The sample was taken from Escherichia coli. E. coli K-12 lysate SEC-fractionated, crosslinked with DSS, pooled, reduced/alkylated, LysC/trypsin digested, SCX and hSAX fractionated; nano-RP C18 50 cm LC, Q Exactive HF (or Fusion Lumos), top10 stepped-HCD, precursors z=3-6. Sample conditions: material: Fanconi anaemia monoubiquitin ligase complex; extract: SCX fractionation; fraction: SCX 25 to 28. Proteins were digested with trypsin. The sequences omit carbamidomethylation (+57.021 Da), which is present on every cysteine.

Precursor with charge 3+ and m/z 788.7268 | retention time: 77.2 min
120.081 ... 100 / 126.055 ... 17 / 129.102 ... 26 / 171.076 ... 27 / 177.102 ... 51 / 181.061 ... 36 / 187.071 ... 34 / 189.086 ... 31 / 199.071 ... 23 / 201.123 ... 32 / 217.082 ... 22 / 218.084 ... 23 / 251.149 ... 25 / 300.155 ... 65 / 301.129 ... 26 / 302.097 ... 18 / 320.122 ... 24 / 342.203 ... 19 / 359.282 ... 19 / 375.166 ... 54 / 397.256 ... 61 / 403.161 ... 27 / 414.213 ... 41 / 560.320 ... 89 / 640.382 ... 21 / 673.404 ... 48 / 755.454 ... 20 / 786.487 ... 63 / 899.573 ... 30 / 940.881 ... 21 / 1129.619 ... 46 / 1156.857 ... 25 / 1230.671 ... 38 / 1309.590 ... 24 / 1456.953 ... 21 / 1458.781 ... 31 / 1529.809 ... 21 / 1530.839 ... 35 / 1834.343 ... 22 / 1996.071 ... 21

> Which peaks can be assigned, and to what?
| m/z | ion |
|---|---|
| 397.256 | y3 +HLK |
| 560.320 | y4 +Y |
| 673.404 | y5 +I |
| 786.487 | y6 +L |
| 899.573 | y7 +I |
| 1129.619 | y9 +DD |
| 1230.671 | y10 +T |
| 1458.781 | y12 +DL |
| 1529.809 | y13 +A |
| 217.082 | b2 +ES |
| 129.102 | y1-H2O |
| 199.071 | b2-H2O |
| 403.161 | b4-H2O |
| 189.086 | a2 |
| 187.071 | internal GE |
| 251.149 | internal HL |
| 300.155 | internal GEL |
| 301.129 | internal YH |
| 302.097 | internal DGE |
| 320.122 | internal GFD |
| 342.203 | internal DIL |
| 414.213 | internal IYH |
| 120.081 | imm. F |

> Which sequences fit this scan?
ESGFDGELADLTDDILIYHLK
Confidence: 0.99

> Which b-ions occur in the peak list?
b2.

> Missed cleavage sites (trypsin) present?
Missed cleavages: none.

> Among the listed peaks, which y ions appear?
y3, y4, y5, y6, y7, y9, y10, y12 and y13.